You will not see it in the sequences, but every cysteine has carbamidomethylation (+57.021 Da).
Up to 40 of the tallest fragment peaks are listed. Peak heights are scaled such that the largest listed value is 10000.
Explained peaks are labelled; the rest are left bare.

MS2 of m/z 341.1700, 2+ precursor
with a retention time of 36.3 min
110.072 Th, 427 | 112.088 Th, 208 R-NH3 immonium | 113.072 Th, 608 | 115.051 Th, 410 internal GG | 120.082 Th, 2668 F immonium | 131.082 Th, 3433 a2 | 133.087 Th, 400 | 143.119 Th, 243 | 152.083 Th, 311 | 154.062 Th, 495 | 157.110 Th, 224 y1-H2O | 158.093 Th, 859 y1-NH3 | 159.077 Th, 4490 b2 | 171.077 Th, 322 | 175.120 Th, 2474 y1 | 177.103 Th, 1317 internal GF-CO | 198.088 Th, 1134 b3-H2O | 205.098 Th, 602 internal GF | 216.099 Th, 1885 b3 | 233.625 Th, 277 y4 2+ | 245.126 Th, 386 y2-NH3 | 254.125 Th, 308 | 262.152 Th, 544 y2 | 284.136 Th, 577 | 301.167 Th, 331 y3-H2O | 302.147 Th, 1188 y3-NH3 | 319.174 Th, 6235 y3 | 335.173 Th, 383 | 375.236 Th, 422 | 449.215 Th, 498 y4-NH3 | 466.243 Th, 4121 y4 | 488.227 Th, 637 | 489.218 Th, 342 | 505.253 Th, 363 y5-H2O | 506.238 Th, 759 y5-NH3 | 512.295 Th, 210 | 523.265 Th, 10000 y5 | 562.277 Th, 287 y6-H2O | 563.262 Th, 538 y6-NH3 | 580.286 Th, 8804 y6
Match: TGGFGSR
Match confidence: 0.99
Elemental formula: C28H44N10O10 | Monoisotopic mass: 680.3242 Da | Error: +1.8 ppm | Bonds covered: 6 of 6 | Source protein: Keratin, type II cytoskeletal 79 (KRT79, Q5XKE5) | Observed mass: 680.325 Da | Order taken from the database: none

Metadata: The origin of the sample is Homo sapiens. The spectra were recorded with HCD fragmentation.